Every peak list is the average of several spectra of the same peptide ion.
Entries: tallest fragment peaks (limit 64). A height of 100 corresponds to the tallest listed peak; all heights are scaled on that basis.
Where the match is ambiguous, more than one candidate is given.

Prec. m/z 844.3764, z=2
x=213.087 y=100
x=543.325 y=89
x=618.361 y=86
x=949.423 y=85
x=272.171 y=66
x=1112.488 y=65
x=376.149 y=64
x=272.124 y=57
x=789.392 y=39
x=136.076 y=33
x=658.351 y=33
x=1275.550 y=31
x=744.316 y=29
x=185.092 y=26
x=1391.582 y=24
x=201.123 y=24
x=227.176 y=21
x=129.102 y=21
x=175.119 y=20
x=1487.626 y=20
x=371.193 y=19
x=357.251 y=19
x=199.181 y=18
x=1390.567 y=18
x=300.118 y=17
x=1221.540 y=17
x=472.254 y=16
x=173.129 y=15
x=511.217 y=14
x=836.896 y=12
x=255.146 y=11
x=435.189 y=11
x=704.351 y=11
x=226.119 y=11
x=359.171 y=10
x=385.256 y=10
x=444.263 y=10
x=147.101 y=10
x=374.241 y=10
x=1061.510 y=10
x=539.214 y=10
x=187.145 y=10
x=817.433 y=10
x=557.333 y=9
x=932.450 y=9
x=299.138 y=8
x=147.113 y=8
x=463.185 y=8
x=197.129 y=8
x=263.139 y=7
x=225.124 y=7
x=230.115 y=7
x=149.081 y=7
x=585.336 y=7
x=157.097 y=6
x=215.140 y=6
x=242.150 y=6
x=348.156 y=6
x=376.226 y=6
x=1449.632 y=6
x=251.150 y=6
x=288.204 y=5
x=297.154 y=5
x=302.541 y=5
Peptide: ISPDYYC(+57.02)MDGTIPR (0.99)
Modifications: carbamidomethylation on C7
Bonds covered: 11 of 13
Interpreted peaks:
mz,ion
136.076,immonium Y
157.097,int SP-CO
173.129,a2+
175.119,y1+
185.092,int SP
187.145,int TI-CO
197.129,int TI-H2O
201.123,b2+
213.087,int PD
215.140,int TI
255.146,y2-NH3+
272.171,y2+
300.118,int SPD
376.149,int PDY
385.256,y3+
463.185,int SPDY
539.214,int PDYY
543.325,y5+
658.351,y6+
744.316,y12++
789.392,y7+
949.423,y8+
1112.488,y9+
1275.550,y10+
1390.567,y11+
1391.582,y11+ iso1
1487.626,y12+

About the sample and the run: Sample origin: Escherichia coli. Ion dissociation was performed by HCD.